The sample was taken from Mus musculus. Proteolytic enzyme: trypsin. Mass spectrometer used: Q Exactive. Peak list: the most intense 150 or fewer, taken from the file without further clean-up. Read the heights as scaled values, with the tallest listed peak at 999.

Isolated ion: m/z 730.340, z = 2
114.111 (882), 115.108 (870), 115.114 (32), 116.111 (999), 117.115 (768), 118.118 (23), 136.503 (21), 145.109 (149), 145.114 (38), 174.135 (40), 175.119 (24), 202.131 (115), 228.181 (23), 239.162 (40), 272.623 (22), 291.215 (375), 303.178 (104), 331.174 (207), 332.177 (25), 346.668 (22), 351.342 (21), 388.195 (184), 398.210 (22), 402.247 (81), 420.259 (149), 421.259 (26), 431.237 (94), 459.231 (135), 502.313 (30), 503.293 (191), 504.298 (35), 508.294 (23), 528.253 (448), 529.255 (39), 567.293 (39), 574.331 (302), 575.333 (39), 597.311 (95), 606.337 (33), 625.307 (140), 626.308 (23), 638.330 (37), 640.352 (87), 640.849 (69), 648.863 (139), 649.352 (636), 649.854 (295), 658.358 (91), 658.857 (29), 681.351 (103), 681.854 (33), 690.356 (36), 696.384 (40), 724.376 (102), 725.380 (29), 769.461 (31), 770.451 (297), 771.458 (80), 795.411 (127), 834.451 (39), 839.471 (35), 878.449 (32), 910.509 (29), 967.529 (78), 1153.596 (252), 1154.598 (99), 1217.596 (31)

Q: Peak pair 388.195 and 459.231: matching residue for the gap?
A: The spacing comes out at 71.036. That corresponds to alanine (A), residue mass 71.037.

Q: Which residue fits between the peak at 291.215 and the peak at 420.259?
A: For a gap of 129.044, the match is glutamate (E), with residue mass 129.043.

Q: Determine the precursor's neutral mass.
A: Evaluating 2 × (m/z − 1.00728) gives 1458.665 Da.

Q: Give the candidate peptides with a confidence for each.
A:
#1 (itraq4)-GGEAS(ph)WEVEK(itraq4)	0.98

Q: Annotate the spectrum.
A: tag reporter = 114.111 | tag reporter = 115.108 | tag reporter = 115.114 | tag reporter = 116.111 | tag reporter = 117.115 | tag reporter iso1 = 118.118 | cleaved tag = 145.109 | a1 = 174.135 | b1 = 202.131 | y1 = 291.215 | b3 = 388.195 | y2-18 = 402.247 | y2 = 420.259 | y2 iso1 = 421.259 | a4 = 431.237 | b4 = 459.231 | b5-98 = 528.253 | b5-98 iso1 = 529.255 | parent-98(2+) = 681.351 | parent-98(2+) iso1 = 681.854 | y5 = 834.451

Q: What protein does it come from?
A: Paralemmin-3 (Palm3, A2TJV2), residues 393 to 402.

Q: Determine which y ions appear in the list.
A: y1, y2 and y5.